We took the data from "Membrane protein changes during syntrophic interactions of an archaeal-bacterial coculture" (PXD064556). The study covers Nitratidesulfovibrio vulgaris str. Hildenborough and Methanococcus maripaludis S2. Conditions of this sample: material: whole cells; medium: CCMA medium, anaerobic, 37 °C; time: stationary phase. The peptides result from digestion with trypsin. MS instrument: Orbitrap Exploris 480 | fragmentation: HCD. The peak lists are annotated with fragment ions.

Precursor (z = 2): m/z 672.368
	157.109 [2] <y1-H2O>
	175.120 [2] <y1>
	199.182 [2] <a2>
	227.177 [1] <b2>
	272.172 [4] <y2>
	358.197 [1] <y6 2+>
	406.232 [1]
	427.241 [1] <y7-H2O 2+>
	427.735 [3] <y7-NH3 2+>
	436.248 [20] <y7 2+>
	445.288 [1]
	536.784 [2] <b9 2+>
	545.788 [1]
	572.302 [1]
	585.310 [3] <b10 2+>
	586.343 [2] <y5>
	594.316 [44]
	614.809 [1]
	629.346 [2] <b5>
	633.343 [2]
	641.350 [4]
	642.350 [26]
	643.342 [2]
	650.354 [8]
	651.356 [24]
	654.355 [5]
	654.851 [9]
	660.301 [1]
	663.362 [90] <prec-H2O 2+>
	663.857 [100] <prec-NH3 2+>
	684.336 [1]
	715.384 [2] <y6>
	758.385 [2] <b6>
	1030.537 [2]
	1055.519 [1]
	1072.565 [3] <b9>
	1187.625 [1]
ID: LIMDRETGRPR
Estimated probability: 0.99
Chemical formula: C55H98N20O17S
Cleavages seen: 6 of 10
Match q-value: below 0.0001
Protein: RNA-binding protein (DVU_2215, Q729Y2)
Residues: 34-44
Species: Nitratidesulfovibrio vulgaris
Observed mass: 1342.721 Da
Residues whose order the peaks leave open: M3-D4, T7-R9